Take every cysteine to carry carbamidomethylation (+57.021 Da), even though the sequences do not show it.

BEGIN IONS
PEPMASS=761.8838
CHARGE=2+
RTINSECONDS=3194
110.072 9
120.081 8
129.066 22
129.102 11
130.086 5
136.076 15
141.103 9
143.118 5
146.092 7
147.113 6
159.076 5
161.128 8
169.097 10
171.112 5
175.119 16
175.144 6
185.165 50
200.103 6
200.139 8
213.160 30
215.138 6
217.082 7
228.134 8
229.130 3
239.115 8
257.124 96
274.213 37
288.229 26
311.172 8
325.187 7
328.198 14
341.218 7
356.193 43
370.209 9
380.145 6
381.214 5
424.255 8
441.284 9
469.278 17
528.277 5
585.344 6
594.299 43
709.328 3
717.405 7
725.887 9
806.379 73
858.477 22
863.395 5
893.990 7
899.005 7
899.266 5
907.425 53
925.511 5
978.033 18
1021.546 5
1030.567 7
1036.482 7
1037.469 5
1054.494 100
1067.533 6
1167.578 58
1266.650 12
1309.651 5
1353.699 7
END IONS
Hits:
- GAQVLFTPDGQAYR (prob. 99%)
Elemental formula: C68H103N19O21
Error: -3.0 ppm
Share of listed intensity explained: 68%
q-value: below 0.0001
From protein: Transcription termination factor Rho (rho, Q1D9H4)
Position in protein: 123-136
Taxon: Myxococcus xanthus
Residues the ladder does not order: G1-A2, G10-Y13
Identified fragments:
m/z 175.12: y1
m/z 594.30: y5
m/z 709.33: y6
m/z 806.38: y7
m/z 907.43: y8
m/z 1054.49: y9
m/z 1167.58: y10
m/z 1266.65: y11
m/z 129.07: b2
m/z 257.12: b3
m/z 356.19: b4
m/z 469.28: b5
m/z 1036.48: y9-H2O
m/z 1037.47: y9-NH3
m/z 239.12: b3-H2O
m/z 229.13: a3
m/z 328.20: a4
m/z 441.28: a5
m/z 185.17: int VL-CO
m/z 200.10: int AQ
m/z 200.14: int QV-CO
m/z 213.16: int VL
m/z 228.13: int QV
m/z 341.22: int QVL
m/z 120.08: imm F
m/z 136.08: imm Y

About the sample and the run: The biological material was derived from Myxococcus xanthus DK 1622. Experimental condition: strain: DK1622 derivative. Proteins were cut into peptides with trypsin. The experiment used Q Exactive as its mass spectrometer.